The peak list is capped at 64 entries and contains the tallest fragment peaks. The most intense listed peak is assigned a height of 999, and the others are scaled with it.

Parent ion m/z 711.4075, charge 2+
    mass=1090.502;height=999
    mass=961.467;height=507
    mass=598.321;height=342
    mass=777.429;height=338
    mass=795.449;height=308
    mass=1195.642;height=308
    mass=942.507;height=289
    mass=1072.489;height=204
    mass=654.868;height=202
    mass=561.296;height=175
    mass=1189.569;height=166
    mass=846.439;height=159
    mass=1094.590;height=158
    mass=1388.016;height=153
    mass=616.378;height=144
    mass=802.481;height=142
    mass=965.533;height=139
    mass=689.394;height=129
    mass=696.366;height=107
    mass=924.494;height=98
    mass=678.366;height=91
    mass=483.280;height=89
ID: ILTEYLKGIESR
Conf.: very high
PTMs: none
Formula: C64H108N16O20
Monoisotopic mass: 1420.7926 Da
Precursor error: +5.5 ppm
Intensity explained: 32%
Backbone bonds with an ion: 7 of 11
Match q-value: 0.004
Observed mass: 1420.800 Da
Annotated peaks: 561.296 [y5], 689.394 [y6 +K], 802.481 [y7 +L], 965.533 [y8 +Y], 483.280 [y8 2+], 1094.590 [y9 +E], 1195.642 [y10 +T], 598.321 [y10 2+], 654.868 [y11 2+ +L]

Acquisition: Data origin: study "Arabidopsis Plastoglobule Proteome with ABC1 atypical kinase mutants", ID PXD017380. Derived from Arabidopsis thaliana. Experimental condition: strain: Col-0; time: 2.5 weeks growth; medium: soil, 16 hour photoperiod. The enzyme used for digestion was trypsin. Measurements were performed with Q Exactive as the instrument.